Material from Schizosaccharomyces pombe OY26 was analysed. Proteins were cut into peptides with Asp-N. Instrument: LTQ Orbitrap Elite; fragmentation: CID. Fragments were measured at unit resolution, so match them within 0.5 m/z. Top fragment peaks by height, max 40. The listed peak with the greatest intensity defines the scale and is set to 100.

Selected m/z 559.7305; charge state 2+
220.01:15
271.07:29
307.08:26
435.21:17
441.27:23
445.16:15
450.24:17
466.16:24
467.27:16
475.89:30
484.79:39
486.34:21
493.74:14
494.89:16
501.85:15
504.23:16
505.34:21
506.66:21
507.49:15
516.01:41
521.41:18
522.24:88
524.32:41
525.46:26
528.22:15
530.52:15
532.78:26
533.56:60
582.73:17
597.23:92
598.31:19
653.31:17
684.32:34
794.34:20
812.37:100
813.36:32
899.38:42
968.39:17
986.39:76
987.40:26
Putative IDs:
1. DHVNMSQSSN - secure
Mods: none
Theoretical neutral mass: 1117.4458 Da
Precursor mass error: +0.5 ppm
Share of listed intensity explained: 56%
Organism: Schizosaccharomyces pombe
Precursor neutral mass: 1117.446 Da
Annotated peaks:
| m/z | ion |
|---|---|
| 812.37 | b7 |
| 597.23 | b5 |
| 522.24 | y5 |
| 986.39 | b9 |
| 899.38 | b8 |
| 684.32 | b6 |
| 813.36 | b7 M+1 |
| 307.08 | y3 |
| 987.40 | b9 M+1 |
| 466.16 | b4 |
| 794.34 | b7-H2O |
| 598.31 | b5 M+1 |
| 450.24 | b8++ |
| 435.21 | y4 |
| 653.31 | y6 |
| 968.39 | b9-H2O |
| 504.23 | y5-H2O |
| 220.01 | y2 |